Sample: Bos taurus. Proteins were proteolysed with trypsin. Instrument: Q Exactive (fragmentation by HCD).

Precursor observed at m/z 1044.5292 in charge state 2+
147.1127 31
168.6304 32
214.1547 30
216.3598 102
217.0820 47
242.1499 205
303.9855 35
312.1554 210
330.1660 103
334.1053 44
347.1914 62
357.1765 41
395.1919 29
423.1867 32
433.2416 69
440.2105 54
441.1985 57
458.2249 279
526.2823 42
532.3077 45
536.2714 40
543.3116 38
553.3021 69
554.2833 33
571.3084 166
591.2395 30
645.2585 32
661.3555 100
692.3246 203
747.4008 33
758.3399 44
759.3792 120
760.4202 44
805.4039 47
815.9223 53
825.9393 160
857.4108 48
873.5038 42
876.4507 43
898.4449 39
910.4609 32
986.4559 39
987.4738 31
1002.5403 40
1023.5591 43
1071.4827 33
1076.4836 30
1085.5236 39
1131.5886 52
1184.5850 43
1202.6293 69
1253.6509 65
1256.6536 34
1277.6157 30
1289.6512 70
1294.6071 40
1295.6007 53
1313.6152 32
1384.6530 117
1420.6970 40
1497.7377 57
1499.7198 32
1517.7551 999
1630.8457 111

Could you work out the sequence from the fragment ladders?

The neutral mass of the precursor (m/z 1044.5292, 2+) is 2087.044 Da.

The y ions, taken from the C-terminus, build up from water plus a proton (19.018):
y1 147.1127: +128.0949 = K
y? 433.2416: +286.1289 = a stretch of undetermined residues
y? 532.3077: +99.0661 = V
y? 661.3555: +129.0478 = E
y? 760.4202: +99.0647 = V
y? 873.5038: +113.0836 = L/I
y? 1002.5403: +129.0365 = E
y? 1131.5886: +129.0483 = E
y? 1202.6293: +71.0407 = A
y? 1289.6512: +87.0219 = S
y? 1420.6970: +131.0458 = M
y? 1517.7551: +97.0581 = P
y? 1630.8457: +113.0906 = L/I
MH+ - last y ion: 457.21 = a stretch of undetermined residues

b series read N-terminus first; origin at a proton (1.007):
b2 217.0820: +216.0747 = possibly D + T, or E + S (order not shown)
b3 330.1660: +113.0840 = L/I
b4 458.2249: +128.0589 = Q
b5 571.3084: +113.0835 = L/I

What the steps support is <216.0747>LQLPMSAEELVEV<286.1289>K; they leave the rest open. L = Leu or Ile.

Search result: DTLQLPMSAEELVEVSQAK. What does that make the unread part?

DT weighs 216.075, for the gap of 216.0747.
SQA weighs 286.128, for the gap of 286.1289.
The peptide's calculated mass is 2087.046 Da.

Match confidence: 99%
What each peak is:
147.1127  y1
214.1547  int LQ-CO
217.0820  b2
242.1499  int LQ
312.1554  b3-H2O
330.1660  b3
433.2416  y4
440.2105  b4-H2O
441.1985  b4-NH3
458.2249  b4
532.3077  y5
543.3116  a5
553.3021  b5-H2O
554.2833  b5-NH3
571.3084  b5
645.2585  int PMSAEE
661.3555  y6
759.3792  y14++
760.4202  y7
815.9223  y15++
873.5038  y8
1002.5403  y9
1131.5886  y10
1202.6293  y11
1289.6512  y12
1420.6970  y13
1517.7551  y14
1630.8457  y15